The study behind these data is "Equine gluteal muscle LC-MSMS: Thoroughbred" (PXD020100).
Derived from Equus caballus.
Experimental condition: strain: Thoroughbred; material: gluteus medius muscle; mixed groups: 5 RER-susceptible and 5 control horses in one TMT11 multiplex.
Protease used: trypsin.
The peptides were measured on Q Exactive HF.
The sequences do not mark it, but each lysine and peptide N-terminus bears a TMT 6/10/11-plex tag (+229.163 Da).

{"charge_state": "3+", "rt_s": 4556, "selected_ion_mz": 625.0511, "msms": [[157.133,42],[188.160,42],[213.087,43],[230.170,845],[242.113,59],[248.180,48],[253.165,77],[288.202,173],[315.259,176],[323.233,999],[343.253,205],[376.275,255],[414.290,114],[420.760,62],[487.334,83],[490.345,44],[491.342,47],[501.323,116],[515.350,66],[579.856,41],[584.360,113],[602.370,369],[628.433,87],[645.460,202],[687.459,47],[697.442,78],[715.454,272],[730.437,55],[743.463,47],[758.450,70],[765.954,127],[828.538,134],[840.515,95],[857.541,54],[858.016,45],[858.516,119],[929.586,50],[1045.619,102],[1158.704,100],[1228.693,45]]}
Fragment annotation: 213.087 -> internal PD, 230.170 -> whole tag, 315.259 -> a1, 323.233 -> y3^2+, 343.253 -> b1, 376.275 -> y1, 414.290 -> b2, 420.760 -> y5-NH3^2+, 501.323 -> b3, 515.350 -> y2-NH3, 579.856 -> y8^2+, 584.360 -> b4-H2O, 602.370 -> b4, 628.433 -> y3-NH3, 645.460 -> y3, 687.459 -> a5, 697.442 -> b5-H2O, 715.454 -> b5, 730.437 -> y11^2+, 743.463 -> y4-NH3, 765.954 -> y12^2+, 828.538 -> b6, 840.515 -> y5-NH3, 857.541 -> y5, 929.586 -> b7, 1045.619 -> y7, 1158.704 -> y8, 1228.693 -> b10
Peptide candidates:
1) IASTILTSPDLRK: 0.99
Modifications: only the fixed ones
Elemental formula: C78[13C]8H151N19[15N]2O24
Calculated mass: 1872.1450 Da
Error: -7.2 ppm
Intensity explained: 85%
Cleavages seen: 10 of 12
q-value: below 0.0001
Neutral mass: 1872.131 Da